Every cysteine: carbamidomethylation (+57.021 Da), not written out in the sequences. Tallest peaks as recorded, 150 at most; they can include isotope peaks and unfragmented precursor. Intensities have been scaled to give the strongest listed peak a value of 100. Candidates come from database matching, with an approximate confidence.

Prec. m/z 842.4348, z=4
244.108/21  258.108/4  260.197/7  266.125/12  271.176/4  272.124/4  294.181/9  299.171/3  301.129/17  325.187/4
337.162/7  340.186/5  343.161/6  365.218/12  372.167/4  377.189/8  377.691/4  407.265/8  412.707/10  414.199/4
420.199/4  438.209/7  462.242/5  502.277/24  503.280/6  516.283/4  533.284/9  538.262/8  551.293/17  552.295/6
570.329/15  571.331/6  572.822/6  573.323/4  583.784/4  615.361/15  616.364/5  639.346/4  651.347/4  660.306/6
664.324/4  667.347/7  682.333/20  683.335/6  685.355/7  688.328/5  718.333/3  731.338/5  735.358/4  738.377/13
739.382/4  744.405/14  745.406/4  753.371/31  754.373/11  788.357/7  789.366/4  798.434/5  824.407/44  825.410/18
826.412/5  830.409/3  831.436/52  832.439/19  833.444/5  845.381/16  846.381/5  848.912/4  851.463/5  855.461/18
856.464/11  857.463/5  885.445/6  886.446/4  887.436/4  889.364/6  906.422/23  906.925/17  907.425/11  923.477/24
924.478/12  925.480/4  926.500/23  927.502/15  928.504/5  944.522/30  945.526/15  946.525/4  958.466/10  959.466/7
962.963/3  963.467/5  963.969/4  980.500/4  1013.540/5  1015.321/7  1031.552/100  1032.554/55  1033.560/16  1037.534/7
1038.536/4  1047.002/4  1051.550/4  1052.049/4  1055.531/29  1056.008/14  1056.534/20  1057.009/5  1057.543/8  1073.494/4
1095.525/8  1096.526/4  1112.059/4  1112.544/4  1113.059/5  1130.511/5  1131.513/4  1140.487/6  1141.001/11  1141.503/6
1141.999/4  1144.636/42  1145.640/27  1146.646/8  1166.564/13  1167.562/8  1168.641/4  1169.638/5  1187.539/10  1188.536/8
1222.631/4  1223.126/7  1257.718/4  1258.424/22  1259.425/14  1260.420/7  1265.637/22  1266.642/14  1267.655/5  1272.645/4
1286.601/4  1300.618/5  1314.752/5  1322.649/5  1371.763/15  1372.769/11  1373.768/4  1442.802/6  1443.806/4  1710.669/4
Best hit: AHGATIMAAVGDAVGKMDDLAGGLISLSELHAFK
Conf.: high, 99%
Also possible: none
Modified residues: none
Calculated mass: 3365.7112 Da
Intensity explained: 64%
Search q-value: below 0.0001
Protein's organism: Dicentrarchus labrax
Neutral mass: 3365.710 Da
Residues the ladder does not order: A1-G3, K16-D18, F33-K34
Fragment ions: y9 = 1031.552; y9 iso1 = 1032.554; y7 = 831.436; b9 = 824.407; y10 = 1144.636; b8 = 753.371; y8 = 944.522; y10 iso1 = 1145.640; b10 = 923.477; y4 = 502.277; b19^2 = 906.422; b14 = 1265.637; b7 = 682.333; y7 iso1 = 832.439; b9 iso1 = 825.410; b19^2 iso1 = 906.925; b6 = 551.293; y9 iso2 = 1033.560; y8 iso1 = 945.526; y5 = 615.361; y13 = 1371.763; y6 = 744.405; b14 iso1 = 1266.642; b13 = 1166.564; b10 iso1 = 924.478; b3 = 266.125; y3 = 365.218; y13 iso1 = 1372.769; b19^2 iso2 = 907.425; b8 iso1 = 754.373; b9^2 = 412.707; b6-18 = 533.284; y2 = 294.181; b8^2 = 377.189; b12 = 1095.525; y10 iso2 = 1146.646; b13 iso1 = 1167.562; b4 = 337.162; b5 = 438.209; y24^2 iso1 = 1223.126; y4 iso1 = 503.280; int. AVGD = 343.161; b7 iso1 = 683.335; y14 = 1442.802; y10^2 = 572.822; b6 iso1 = 552.295; b10^2 = 462.242; b20^2 iso1 = 963.467; b15 = 1322.649; y9-18 = 1013.540; b14 iso2 = 1267.655; y5 iso1 = 616.364; y7 iso2 = 833.444; y12 = 1314.752; b9 iso2 = 826.412; int. VGD = 272.124; b10 iso2 = 925.480; b5-18 = 420.199; y9^2 = 516.283; y14 iso1 = 1443.806; b20^2 iso2 = 963.969; y20^2 iso1 = 1052.049; y10^2 iso1 = 573.323; b8-18 = 735.358; y11 = 1257.718; y8 iso2 = 946.525; b23-17^2 = 1047.002; b12 iso1 = 1096.526; y6 iso1 = 745.406; b18^2 = 848.912; y24^2 = 1222.631; y13 iso2 = 1373.768; b11 = 980.500; y20^2 = 1051.550; b8^2 iso1 = 377.691; b13^2 = 583.784; b7-18 = 664.324; b20^2 = 962.963; int. AAVG = 299.171

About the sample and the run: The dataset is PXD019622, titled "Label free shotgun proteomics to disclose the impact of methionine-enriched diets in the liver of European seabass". Species sampled: Dicentrarchus labrax. Conditions of this sample: material: liver; time: 85 days of feeding. Cleavage enzyme: trypsin. Mass spectrometer: Q Exactive.